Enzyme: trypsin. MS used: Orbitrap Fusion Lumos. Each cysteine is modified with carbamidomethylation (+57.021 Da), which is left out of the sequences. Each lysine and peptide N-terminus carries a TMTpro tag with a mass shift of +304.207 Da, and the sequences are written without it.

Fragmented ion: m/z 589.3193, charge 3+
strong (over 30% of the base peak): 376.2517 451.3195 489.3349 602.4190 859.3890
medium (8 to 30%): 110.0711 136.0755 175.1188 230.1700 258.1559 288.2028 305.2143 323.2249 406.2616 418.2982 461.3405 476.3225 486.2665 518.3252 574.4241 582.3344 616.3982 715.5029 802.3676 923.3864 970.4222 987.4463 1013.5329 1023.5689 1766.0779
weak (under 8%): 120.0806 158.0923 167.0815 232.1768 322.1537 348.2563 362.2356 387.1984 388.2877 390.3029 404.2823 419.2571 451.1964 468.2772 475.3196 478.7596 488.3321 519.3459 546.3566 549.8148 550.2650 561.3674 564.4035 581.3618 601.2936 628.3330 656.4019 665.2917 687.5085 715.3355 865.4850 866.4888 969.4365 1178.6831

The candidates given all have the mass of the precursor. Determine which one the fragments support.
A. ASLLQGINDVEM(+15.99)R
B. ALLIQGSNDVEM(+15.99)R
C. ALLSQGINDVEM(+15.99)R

Final answer: B, ALLIQGSNDVEM(+15.99)R. Matched b and y fragment ions: 6 for A, 10 for B and 8 for C.

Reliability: very strong
Identified fragments: 602.4190 = b3 | 489.3349 = b2 | 376.2517 = b1 | 859.3890 = y8-64 | 305.2143 = tag ion | 175.1188 = y1 | 486.2665 = y4-64 | 715.5029 = b4 | 987.4463 = y9-64 | 258.1559 = y2-64 | 574.4241 = a3 | 923.3864 = y8 | 802.3676 = y7-64 | 461.3405 = a2 | 715.3355 = y6-64 | 601.2936 = y5-64 | 387.1984 = y3-64 | 451.1964 = y3 | 348.2563 = a1 | 550.2650 = y4 | 158.0923 = y1-17 | 322.1537 = y2 | 665.2917 = y5 | 687.5085 = a4